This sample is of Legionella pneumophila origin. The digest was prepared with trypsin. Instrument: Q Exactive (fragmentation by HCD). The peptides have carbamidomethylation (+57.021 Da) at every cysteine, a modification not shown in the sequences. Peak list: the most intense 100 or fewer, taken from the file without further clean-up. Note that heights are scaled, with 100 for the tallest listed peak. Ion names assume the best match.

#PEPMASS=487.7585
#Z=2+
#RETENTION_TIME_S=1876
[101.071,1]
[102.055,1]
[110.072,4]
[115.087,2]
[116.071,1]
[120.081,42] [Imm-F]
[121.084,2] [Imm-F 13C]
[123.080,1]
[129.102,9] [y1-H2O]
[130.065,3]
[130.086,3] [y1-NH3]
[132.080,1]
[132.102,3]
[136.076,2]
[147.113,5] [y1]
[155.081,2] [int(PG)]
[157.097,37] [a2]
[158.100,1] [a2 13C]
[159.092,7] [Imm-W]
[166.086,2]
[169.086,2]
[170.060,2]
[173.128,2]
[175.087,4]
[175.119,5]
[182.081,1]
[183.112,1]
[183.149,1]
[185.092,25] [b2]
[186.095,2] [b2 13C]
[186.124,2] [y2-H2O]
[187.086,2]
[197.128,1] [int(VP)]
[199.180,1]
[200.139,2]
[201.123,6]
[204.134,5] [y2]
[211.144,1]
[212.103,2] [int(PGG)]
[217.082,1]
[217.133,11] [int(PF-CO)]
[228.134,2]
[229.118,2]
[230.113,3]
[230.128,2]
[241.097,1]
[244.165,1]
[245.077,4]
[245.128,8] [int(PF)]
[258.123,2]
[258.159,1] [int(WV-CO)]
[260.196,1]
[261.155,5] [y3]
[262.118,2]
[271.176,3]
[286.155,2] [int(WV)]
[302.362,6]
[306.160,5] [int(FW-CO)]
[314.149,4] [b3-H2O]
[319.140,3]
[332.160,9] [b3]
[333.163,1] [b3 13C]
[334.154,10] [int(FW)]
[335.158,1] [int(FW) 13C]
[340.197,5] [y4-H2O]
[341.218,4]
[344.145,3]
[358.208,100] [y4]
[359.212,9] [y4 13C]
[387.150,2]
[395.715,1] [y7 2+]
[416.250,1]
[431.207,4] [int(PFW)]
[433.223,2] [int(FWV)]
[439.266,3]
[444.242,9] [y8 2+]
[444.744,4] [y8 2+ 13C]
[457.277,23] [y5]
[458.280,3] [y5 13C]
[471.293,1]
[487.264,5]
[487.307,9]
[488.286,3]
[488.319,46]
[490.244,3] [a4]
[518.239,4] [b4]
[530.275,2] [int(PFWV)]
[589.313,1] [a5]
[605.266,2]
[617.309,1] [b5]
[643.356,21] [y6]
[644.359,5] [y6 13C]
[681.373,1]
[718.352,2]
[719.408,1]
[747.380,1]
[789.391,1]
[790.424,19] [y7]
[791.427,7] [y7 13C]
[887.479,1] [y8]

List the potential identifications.
SPFWVPGGK [0.99]

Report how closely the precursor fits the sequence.
With a calculated m/z of 487.7584, the error comes to +0.3 ppm.

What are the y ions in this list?
y1, y2, y3, y4, y5, y6, y7 and y8.

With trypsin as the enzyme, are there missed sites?
Zero.

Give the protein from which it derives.
Tryptophan/tyrosine permease (JBK99_13085, A0AAN5TBE2), residues 365 to 373 (not unique: other genes encoding it, 2).